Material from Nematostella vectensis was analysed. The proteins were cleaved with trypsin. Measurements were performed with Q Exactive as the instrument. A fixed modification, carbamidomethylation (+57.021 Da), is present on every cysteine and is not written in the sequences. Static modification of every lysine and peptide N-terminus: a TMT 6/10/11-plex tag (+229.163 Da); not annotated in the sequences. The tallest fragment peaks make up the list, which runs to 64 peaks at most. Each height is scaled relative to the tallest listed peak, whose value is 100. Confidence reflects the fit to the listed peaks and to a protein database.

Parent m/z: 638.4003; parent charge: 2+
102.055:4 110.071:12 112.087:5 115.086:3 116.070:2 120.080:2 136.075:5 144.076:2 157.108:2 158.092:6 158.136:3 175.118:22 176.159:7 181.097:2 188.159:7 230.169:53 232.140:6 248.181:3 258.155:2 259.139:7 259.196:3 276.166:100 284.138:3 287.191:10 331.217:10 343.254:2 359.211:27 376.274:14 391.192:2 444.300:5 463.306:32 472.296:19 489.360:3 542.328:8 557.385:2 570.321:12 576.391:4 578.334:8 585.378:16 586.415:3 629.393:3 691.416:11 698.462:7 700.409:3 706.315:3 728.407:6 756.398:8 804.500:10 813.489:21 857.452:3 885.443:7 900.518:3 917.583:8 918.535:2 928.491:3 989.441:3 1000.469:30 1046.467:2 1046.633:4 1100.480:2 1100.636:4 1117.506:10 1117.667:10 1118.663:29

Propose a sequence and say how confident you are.
1. ELLDSLK	99%

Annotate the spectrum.
230.169 whole tag; 359.211 b1; 472.296 b2; 585.378 b3; 376.274 y1; 691.416 y4; 331.217 a1; 804.500 y5; 917.583 y6; 444.300 a2; 102.055 imm. E; 576.391 y3; 629.393 p-H2O++; 700.409 b4; 900.518 b6; 489.360 y2; 557.385 a3

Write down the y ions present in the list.
y1, y2, y3, y4, y5 and y6.

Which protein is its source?
Prefoldin subunit 4 (NEMVEDRAFT_v1g174565, A7SUS0), residues 112 to 118.